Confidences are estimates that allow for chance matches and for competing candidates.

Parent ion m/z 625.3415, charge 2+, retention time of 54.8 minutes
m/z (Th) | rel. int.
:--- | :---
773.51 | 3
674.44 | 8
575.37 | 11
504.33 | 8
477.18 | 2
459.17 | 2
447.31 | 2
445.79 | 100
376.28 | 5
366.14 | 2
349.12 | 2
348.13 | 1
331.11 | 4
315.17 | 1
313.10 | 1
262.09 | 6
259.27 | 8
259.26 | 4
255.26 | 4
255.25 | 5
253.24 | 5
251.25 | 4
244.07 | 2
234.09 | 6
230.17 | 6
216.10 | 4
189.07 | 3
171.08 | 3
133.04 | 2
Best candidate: C[Carbamidomethyl]TSQVVAGAK[TMT6plex]
Est. probability: 0.99
PTMs: carbamidomethylation on C1 and a TMT 6/10/11-plex tag on K10 | Elemental formula: C49[13C]4H93N14[15N]O17S | Monoisotopic mass: 1248.6699 Da | Share of listed intensity explained: 32% | Cleavages seen: 8 of 9 | Measured neutral mass: 1248.668 Da | Order taken from the database: C1-T2
Matched peaks: {"133.04": "a1+", "230.17": "tag ion", "234.09": "a2+", "244.07": "b2-H2O+", "262.09": "b2+", "315.17": "int. SQV", "331.11": "b3-H2O+", "349.12": "b3+", "376.28": "y1+", "447.31": "y2+", "459.17": "b4-H2O+", "477.18": "b4+", "504.33": "y3+", "575.37": "y4+", "674.44": "y5+", "773.51": "y6+"}

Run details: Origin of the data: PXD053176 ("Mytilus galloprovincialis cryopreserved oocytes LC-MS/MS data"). The sample was sourced from Mytilus galloprovincialis. Proteins were subjected to digestion with trypsin. Recorded on LTQ Orbitrap Elite.